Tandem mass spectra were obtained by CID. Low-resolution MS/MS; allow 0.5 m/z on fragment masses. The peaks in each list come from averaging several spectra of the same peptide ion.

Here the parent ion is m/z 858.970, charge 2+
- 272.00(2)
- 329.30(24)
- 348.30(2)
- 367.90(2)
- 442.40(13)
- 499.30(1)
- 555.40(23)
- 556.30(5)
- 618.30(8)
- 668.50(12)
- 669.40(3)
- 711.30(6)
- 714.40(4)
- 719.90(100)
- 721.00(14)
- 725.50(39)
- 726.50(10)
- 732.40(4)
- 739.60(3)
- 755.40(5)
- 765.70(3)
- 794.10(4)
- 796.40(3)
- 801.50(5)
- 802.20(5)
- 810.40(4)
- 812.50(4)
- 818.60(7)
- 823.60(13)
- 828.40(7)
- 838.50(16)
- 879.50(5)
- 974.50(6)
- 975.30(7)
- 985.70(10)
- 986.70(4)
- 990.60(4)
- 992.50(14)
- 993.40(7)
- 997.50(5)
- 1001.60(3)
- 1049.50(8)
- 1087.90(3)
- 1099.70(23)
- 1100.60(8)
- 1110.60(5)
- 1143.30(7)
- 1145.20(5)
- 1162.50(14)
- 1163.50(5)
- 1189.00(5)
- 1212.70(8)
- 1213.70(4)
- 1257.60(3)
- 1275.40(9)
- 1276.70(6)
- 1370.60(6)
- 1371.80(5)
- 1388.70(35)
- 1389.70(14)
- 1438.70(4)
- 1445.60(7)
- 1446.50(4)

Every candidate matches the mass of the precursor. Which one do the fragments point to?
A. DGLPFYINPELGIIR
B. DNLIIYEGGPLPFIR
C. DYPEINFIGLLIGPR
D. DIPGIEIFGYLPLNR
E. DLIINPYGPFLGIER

Option C. Compare the matched b and y ions: 1 for A, 4 for B, 22 for C, 2 for D and 1 for E.

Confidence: 99%
Assigned peaks: y2 (272.00); y3 (329.30); y4 (442.40); y5 (555.40); y6 (668.50); y7 (725.50); y8 (838.50); y9 (985.70); y10 (1099.70); y11 (1212.70); y13^2 (719.90); y14^2 (801.50); b5 (618.30); b6 (732.40); b7 (879.50); b8 (992.50); b9 (1049.50); b10 (1162.50); b11 (1275.40); b12 (1388.70); b13 (1445.60); b6-H2O (714.40); b8-H2O (974.50); b11-H2O (1257.60); a3 (348.30); y5+i (556.30); y6+i (669.40); y7+i (726.50); y9+i (986.70); b8+i (993.40); y10+i (1100.60); b10+i (1163.50); y11+i (1213.70); b12+i (1389.70); b13+i (1446.50)